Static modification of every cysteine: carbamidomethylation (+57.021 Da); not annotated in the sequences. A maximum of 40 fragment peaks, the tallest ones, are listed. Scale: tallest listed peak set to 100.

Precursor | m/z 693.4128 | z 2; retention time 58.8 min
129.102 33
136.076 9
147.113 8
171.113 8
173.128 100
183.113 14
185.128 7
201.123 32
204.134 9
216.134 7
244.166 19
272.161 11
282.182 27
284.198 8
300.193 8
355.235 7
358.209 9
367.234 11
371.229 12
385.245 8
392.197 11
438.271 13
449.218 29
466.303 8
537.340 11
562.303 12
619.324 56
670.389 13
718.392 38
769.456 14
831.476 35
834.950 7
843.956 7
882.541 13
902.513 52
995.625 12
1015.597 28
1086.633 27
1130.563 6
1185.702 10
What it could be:
* VTVALALVGIGGMGK: 99%
Error: -0.1 ppm | Intensity explained: 81% | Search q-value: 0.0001 | From protein: Cytochrome c oxidase subunit 7A, mitochondrial (COX7A, Q9VHS2) | Position in protein: 64-78 | Measured neutral mass: 1384.811 Da
Fragment ions: y1-H2O = 129.102, y1 = 147.113, internal-VA = 171.113, a2 = 173.128, b2-H2O = 183.113, internal-AL = 185.128, b2 = 201.123, y2 = 204.134, internal-TVA = 272.161, b3-H2O = 282.182, internal-VAL = 284.198, b3 = 300.193, internal-VALA = 355.235, b4 = 371.229, internal-TVAL = 385.245, y4 = 392.197, y5 = 449.218, b5-H2O = 466.303, b6-H2O = 537.340, y6 = 562.303, y7 = 619.324, y8 = 718.392, y9 = 831.476, y10 = 902.513, y11 = 1015.597, y12 = 1086.633, y13 = 1185.702

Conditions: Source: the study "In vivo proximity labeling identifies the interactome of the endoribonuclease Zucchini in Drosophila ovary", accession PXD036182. The sample is from Drosophila melanogaster. Sample details: material: ovary; genotype: transgenic Zucchini-TurboID; treatment: bait: Zucchini-TurboID; extract: streptavidin-enriched biotinylated peptides. The proteins underwent trypsin digestion. The instrument in this experiment was Orbitrap Eclipse; ions were fragmented by HCD.